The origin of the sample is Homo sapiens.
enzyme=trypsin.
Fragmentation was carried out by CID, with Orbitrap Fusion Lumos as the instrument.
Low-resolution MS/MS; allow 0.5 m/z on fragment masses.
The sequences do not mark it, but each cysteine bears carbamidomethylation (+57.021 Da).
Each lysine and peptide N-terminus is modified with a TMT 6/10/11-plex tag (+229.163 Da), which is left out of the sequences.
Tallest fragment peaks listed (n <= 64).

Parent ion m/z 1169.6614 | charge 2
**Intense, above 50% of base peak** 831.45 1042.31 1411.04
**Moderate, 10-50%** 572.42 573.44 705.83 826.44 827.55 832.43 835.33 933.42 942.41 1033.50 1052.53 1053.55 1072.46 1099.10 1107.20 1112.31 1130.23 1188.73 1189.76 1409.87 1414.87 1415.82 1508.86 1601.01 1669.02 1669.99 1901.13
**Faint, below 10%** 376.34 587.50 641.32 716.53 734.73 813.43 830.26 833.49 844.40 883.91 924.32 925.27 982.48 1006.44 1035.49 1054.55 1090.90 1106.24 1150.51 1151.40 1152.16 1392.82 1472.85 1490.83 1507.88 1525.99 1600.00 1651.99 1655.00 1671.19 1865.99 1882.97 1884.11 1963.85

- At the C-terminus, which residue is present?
  Lysine, K.

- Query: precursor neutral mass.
  M = (m/z − 1.00728) × 2 = 2337.308 Da.

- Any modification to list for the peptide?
  Yes. On the peptide: phosphorylation on S9.

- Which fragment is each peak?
  - 831.45: b3
- 832.43: b3 isotope
- 1409.87: y9-H3PO4
- 572.42: y3
- 826.44: y6-H3PO4
- 1053.55: y7
- 1669.02: b9-H3PO4
- 1414.87: b6
- 1188.73: b4
- 573.44: y3 isotope
- 1052.53: y8-H3PO4
- 835.33: b9-H3PO4++
- 827.55: y6-H3PO4 isotope
- 1507.88: y9
- 716.53: b2
- 587.50: b1
- 376.34: y1
- 641.32: y4-H3PO4
- 1054.55: y7 isotope
- 1035.49: y7-H2O
- 1490.83: y9-NH3
- 1150.51: y8
- 1600.00: b8
- 813.43: b3-H2O

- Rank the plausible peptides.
  KEDKPEGQS[+79.9663]PVK (confident, 99%)